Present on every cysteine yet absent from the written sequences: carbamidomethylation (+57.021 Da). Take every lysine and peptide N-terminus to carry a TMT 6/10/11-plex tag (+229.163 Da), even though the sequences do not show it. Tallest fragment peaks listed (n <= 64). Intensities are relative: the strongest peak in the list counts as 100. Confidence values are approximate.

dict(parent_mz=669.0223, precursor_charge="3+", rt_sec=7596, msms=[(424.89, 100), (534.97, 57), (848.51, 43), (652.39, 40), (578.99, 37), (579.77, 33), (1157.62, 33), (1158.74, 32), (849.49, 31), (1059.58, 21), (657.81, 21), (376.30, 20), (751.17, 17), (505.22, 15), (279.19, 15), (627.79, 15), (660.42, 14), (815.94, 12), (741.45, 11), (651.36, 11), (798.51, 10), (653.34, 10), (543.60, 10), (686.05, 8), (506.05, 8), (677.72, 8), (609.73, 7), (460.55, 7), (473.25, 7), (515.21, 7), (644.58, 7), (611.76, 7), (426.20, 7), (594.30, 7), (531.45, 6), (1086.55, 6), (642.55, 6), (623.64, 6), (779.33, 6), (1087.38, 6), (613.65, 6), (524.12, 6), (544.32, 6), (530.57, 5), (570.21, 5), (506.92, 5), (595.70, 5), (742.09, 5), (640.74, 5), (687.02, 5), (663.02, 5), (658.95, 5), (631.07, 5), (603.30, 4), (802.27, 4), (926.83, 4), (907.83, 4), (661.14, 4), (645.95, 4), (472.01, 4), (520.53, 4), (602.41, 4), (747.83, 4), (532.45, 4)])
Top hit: FLECYSGAPVFEK [near certain]
Elemental formula: C88[13C]8H143N17[15N]2O25S | Cleavages seen: 8 of 12 | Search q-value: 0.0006 | From protein: Proteasome-associated protein ECM29 (PAPYR_4887, A0ABQ8UJV9) | Location: 2024-2036 | Neutral mass: 2004.045 Da | Stretches of unproven order: F1-C4, Y5-S6
Matched peaks: 424.89 -> y(5)^2; 534.97 -> b(7)-18^2; 848.51 -> y(5); 652.39 -> y(3); 578.99 -> b(8)^2; 1157.62 -> b(8); 849.49 -> y(5) iso1; 376.30 -> y(1); 751.17 -> b(11)^2; 505.22 -> y(2); 627.79 -> b(9)^2; 653.34 -> y(3) iso1; 543.60 -> b(7)^2; 515.21 -> b(6)^2; 1086.55 -> b(7); 779.33 -> b(4)

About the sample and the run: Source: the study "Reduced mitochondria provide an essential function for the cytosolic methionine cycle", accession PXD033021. Species: Paratrimastix pyriformis. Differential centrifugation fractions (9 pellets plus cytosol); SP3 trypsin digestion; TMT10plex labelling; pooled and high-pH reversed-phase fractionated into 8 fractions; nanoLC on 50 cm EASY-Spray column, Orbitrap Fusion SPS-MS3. The sample: material: cells; tmt channels: differential centrifugation subcellular fractions (LOPIT). Digestion was done with trypsin. The peptide ions were fragmented by CID; the mass spectrometer was Orbitrap Fusion. Fragment tolerance: 0.5 m/z.